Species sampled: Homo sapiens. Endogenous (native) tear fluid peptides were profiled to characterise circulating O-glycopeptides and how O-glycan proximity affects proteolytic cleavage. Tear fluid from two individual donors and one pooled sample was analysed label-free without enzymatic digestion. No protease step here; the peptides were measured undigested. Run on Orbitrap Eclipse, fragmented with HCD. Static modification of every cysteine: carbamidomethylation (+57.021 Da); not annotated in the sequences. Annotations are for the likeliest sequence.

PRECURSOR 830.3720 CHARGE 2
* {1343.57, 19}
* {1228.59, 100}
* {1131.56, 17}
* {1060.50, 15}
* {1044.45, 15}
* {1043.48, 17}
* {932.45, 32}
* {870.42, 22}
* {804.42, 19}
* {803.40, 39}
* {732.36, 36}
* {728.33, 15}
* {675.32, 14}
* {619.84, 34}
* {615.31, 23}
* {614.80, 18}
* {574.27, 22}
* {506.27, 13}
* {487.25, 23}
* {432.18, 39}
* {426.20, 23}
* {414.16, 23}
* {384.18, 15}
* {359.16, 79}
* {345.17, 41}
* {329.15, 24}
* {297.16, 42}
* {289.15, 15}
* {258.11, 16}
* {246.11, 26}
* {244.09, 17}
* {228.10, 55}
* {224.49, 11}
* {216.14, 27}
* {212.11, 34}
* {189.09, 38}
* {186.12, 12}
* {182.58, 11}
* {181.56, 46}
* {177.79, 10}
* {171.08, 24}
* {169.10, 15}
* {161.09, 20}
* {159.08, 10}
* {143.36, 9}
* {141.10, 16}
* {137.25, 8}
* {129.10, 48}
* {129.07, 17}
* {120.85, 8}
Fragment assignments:
- y12, 1228.59
- y3, 359.16
- b3-H2O, 228.10
- int. PAQ, 297.16
- b5, 432.18
- y8, 803.40
- b2, 189.09
- y7, 732.36
- int. PN, 212.11
- y9, 932.45
- int. SK, 216.14
- b3, 246.11
- b2-H2O, 171.08
- int. AQE, 329.15
- y12++ 13C, 615.31
- y4, 487.25
- a2, 161.09
- y12++, 614.80
- y10-NH3, 1043.48
- int. GA, 129.07
- y2-H2O, 244.09
- int. QE, 258.11
- int. PA-CO, 141.10
- int. PA, 169.10
- y10, 1060.50
- b8, 728.33
- int. TG, 159.08
Matches:
1) STGADPAQEAGTSKPNE [99%]
Modifications: none | Elemental formula: C66H106N20O30 | Theoretical neutral mass: 1658.7384 Da | Share of listed intensity explained: 64% | Bond coverage: 9 of 16 | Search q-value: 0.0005 | From protein: Extracellular glycoprotein lacritin (LACRT, Q9GZZ8) | Observed mass: 1658.729 Da